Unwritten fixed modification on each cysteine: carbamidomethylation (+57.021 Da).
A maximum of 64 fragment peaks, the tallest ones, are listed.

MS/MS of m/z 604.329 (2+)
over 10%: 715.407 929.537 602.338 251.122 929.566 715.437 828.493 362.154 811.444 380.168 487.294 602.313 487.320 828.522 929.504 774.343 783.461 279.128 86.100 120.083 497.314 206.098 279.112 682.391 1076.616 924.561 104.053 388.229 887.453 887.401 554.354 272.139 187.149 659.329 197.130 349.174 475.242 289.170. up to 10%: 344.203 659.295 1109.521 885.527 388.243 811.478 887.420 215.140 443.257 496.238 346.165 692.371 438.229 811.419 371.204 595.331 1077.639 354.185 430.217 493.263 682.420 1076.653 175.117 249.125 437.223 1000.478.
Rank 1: MFTLLDVVNR
Est. probability: 99%
Theoretical neutral mass: 1206.6431 Da
Backbone bonds with an ion: 7 of 9
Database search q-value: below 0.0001
From protein: Chondroitin sulfate proteoglycan 4 (CSPG4, Q6UVK1)
Position in protein: 493-502
Taxon: Homo sapiens
Observed mass: 1206.643 Da
Stretches of unproven order: L5-D6, V8-N9
Ions assigned: {"175.117": "y1", "388.229": "y3", "487.294": "y4", "715.407": "y6", "828.493": "y7", "929.537": "y8", "1076.616": "y9", "279.112": "b2", "380.168": "b3", "272.139": "y2-NH3", "371.204": "y3-NH3", "811.478": "y7-NH3", "362.154": "b3-H2O", "475.242": "b4-H2O", "251.122": "a2", "595.331": "prec-H2O++", "197.130": "int(TL-H2O)", "215.140": "int(TL)", "249.125": "int(FT)", "104.053": "M immonium", "120.083": "F immonium"}

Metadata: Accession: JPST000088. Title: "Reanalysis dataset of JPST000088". Sample: Homo sapiens. Protein cleavage by trypsin. The data come from TripleTOF 5600.